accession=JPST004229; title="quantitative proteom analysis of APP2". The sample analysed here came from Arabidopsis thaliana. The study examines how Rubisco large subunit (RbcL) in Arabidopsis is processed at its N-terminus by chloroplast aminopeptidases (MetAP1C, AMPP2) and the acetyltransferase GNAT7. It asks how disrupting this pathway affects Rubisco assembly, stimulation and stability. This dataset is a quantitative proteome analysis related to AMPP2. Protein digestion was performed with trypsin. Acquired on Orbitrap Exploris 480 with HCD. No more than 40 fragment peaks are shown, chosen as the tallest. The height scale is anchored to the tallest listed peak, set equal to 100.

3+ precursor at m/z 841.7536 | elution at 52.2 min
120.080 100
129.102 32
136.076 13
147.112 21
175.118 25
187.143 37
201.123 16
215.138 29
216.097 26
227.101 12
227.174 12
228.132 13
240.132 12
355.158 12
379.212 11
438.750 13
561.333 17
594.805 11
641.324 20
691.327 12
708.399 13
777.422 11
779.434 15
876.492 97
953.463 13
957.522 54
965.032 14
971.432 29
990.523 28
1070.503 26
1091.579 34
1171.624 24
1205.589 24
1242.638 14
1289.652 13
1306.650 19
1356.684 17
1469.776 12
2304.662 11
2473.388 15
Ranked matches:
  SPQSQITDNVFSQTNPAFSSVLR [98%]
PTMs: none | Calculated mass: 2522.2401 Da | Precursor error: -0.5 ppm | Explained intensity: 58% | Cleavages seen: 11 of 22 | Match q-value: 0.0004
Marked peaks: 120.080 [immonium F] | 175.118 [y1] | 187.143 [int(IT-CO)] | 215.138 [int(IT)] | 216.097 [int(QS)] | 438.750 [y8++] | 561.333 [y5] | 641.324 [b6] | 708.399 [y6] | 779.434 [y7] | 876.492 [y8] | 971.432 [b9] | 990.523 [y9] | 1070.503 [b10] | 1091.579 [y10] | 1289.652 [y12-NH3] | 1306.650 [y12]